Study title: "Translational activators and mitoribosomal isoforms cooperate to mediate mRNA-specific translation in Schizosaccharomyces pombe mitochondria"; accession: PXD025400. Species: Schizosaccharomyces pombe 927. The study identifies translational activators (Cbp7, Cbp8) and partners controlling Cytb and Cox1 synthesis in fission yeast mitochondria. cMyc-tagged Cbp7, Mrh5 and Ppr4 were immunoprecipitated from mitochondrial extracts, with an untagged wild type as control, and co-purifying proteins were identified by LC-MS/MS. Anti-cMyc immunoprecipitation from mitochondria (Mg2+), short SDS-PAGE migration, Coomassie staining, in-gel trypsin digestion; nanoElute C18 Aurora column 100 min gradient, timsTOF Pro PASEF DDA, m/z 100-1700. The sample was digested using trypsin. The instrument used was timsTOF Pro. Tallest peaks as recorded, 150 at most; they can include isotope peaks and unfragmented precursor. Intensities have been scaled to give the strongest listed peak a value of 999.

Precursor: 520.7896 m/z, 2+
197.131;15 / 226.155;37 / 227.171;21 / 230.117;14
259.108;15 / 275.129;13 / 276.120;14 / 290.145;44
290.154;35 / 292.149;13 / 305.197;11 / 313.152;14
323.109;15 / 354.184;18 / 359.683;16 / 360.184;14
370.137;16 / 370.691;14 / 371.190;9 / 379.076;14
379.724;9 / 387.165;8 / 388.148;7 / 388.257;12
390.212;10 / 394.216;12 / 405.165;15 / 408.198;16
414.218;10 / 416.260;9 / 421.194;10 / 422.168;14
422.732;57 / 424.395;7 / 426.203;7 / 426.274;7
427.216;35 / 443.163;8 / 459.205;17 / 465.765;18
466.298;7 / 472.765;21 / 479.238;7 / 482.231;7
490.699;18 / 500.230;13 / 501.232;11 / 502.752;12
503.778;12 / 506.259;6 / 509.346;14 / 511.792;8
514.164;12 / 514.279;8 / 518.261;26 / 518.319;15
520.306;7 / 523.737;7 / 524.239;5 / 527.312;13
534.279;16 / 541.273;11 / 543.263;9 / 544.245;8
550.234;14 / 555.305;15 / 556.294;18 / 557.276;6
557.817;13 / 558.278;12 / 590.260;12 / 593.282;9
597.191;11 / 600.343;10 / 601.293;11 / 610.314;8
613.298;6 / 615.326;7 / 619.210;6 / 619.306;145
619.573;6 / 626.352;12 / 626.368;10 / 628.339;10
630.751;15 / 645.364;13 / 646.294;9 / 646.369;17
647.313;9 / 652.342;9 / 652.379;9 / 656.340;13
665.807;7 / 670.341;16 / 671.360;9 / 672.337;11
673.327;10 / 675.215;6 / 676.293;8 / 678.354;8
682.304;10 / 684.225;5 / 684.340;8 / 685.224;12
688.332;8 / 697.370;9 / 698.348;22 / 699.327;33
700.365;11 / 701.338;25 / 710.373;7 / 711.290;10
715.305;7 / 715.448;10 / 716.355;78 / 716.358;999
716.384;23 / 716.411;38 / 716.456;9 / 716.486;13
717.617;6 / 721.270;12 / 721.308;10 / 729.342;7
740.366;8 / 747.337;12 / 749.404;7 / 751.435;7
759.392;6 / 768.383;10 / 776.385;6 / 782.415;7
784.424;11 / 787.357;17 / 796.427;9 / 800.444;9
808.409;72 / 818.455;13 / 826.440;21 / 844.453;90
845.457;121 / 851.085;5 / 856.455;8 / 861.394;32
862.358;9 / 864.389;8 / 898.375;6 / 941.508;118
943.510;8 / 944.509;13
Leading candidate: VPKPTIDDR (prob. 99%)
Theoretical neutral mass: 1039.5662 Da
Precursor mass error: -1.5 ppm
Intensity explained: 49%
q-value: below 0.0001
Protein: Uncharacterized protein C119.09c (SPBC119.09c, O42901)
Position in protein: 17-25
Organism: Schizosaccharomyces pombe
Marked peaks: 197.131 [b2], 226.155 [internal PK], 290.145 [y2], 387.165 [y3-H2O], 388.148 [y3-NH3], 414.218 [y7-NH3++], 422.732 [y7++], 427.216 [internal PTID], 511.792 [precursor-H2O++], 518.261 [y4], 601.293 [y5-H2O], 619.306 [y5], 698.348 [y6-H2O], 699.327 [y6-NH3], 716.358 [y6], 751.435 [b7], 826.440 [y7-H2O], 844.453 [y7], 941.508 [y8]